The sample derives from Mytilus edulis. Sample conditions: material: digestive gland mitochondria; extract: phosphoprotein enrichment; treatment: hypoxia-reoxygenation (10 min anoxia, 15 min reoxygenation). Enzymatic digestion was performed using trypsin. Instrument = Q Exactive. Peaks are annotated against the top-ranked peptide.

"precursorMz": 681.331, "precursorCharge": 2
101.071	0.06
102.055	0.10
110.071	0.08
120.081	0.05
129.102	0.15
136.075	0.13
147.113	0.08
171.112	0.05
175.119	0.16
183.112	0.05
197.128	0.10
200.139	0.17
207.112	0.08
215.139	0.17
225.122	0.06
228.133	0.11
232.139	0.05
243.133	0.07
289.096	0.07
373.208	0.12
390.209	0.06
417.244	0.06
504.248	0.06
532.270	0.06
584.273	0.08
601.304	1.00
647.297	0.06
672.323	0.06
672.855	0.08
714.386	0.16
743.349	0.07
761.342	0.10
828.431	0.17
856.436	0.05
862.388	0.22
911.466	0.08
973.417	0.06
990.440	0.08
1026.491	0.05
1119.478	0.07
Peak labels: 171.112 (b(2)); 175.119 (y(1)); 200.139 (internal-NL-CO); 228.133 (internal-NL); 232.139 (y(2)); 390.209 (y(4)); 504.248 (y(5)); 584.273 (y(6)-NH3); 601.304 (y(6)); 672.323 (parent-H2O²⁺); 714.386 (y(7)); 761.342 (b(7)); 828.431 (y(8)); 911.466 (y(9)-CH4SO); 1026.491 (y(10)-CH4SO)
Peptide candidates:
#1 LGTDM[+15.9949]NLPNSAGR [99%]
Matched intensity: 52%
Backbone bonds with an ion: 8 of 12
Order taken from the database: L1-G2, T3-M5, S10-A11